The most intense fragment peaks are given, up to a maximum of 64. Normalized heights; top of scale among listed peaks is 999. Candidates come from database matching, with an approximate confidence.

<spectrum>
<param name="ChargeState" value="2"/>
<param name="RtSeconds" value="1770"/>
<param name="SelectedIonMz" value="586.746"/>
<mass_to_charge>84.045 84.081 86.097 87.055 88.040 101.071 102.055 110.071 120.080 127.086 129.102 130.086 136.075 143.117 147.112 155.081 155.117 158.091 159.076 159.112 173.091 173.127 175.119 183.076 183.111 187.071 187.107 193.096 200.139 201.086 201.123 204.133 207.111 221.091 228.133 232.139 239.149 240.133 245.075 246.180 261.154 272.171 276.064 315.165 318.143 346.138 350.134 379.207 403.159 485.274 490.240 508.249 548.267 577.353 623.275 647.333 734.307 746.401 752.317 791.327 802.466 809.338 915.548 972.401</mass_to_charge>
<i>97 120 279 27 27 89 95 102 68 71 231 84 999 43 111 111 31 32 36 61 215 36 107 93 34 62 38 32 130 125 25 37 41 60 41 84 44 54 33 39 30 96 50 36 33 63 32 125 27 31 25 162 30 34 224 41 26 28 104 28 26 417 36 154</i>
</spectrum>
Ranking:
  EAYGEDEFGR - near certain, 99%
Mods: none
Formula: C50H69N13O20
Matched intensity: 60%
Source protein: GrpE protein homolog (PTTT1_LOCUS30162, A0A8J9S7T3)
Location: 30-39
Species: Phaeodactylum tricornutum
Neutral mass: 1171.477 Da
Order not shown by the fragments: E1-A2
Matched peaks:
m/z 175.119: y1
m/z 232.139: y2
m/z 379.207: y3
m/z 508.249: y4
m/z 623.275: y5
m/z 752.317: y6
m/z 809.338: y7
m/z 972.401: y8
m/z 201.086: b2
m/z 158.091: y1-17
m/z 490.240: y4-18
m/z 734.307: y6-18
m/z 791.327: y7-18
m/z 183.076: b2-18
m/z 346.138: b3-18
m/z 403.159: b4-18
m/z 102.055: a1
m/z 173.091: a2
m/z 159.076: int GE-28
m/z 187.071: int GE
m/z 193.096: int YG-28
m/z 221.091: int YG
m/z 245.075: int ED
m/z 350.134: int YGE
m/z 84.045: immonium E-18
m/z 88.040: immonium D
m/z 120.080: immonium F
m/z 136.075: immonium Y

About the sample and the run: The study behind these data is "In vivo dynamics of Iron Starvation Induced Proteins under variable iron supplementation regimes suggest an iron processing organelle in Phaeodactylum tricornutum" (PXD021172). Sample species: Phaeodactylum tricornutum. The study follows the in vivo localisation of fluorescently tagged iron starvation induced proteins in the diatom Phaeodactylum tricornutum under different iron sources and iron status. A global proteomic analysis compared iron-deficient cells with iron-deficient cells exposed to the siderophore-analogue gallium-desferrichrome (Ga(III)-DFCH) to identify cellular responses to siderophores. The sample: material: cells. Protein cleavage by trypsin. Run on Q Exactive Plus.